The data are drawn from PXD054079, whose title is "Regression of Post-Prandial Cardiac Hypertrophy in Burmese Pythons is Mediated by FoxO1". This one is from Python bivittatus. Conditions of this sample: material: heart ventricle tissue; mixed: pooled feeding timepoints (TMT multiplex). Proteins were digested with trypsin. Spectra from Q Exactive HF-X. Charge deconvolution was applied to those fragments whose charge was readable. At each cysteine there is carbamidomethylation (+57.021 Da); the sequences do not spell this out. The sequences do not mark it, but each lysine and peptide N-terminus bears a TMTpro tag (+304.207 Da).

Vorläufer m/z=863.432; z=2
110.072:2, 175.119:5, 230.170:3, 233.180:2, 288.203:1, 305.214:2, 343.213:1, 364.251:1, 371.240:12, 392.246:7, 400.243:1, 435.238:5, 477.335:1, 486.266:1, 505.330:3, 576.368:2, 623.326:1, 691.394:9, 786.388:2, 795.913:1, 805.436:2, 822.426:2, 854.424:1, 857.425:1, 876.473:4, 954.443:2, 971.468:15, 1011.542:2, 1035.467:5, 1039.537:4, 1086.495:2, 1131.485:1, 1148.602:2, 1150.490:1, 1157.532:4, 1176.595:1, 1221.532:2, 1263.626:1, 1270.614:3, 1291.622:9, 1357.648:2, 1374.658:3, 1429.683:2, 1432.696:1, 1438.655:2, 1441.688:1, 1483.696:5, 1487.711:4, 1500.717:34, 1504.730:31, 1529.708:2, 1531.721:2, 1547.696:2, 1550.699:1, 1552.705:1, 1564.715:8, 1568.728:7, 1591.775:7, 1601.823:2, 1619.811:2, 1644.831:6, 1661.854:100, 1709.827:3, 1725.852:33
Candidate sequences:
  SIADNAYHDM[Oxidation]LR (prob. 99%)
Chemical formula: C67[13C]7H117N19[15N]2O24S
Calculated monoisotopic mass: 1724.8477 Da
Intensity explained: 39%
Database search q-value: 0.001
Species: Python bivittatus
Measured neutral mass: 1724.849 Da
Peptide ends: one end was not made by the enzyme
Residues whose order the peaks leave open: none
Fragment assignments: 1725.852 parent | 971.468 y8-CH4SO | 371.240 y3-CH4SO | 691.394 b4 | 1291.622 b9 | 392.246 b1 | 175.119 y1 | 435.238 y3 | 1035.467 y8 | 1039.537 b7 | 1157.532 y10-CH4SO | 876.473 b6 | 505.330 b2 | 1270.614 y11-CH4SO | 1374.658 b10-CH4SO | 1086.495 y9-CH4SO | 576.368 b3 | 805.436 b5 | 1011.542 a7 | 305.214 tag ion | 110.072 H immonium | 786.388 y6-CH4SO | 1438.655 b10 | 1221.532 y10 | 1148.602 a8 | 623.326 y5-CH4SO | 486.266 y4-CH4SO | 1263.626 a9 | 857.425 y7-CH4SO | 288.203 y2 | 854.424 parent-H2O^2+ | 1176.595 b8 | 477.335 a2 | 364.251 a1 | 1150.490 y9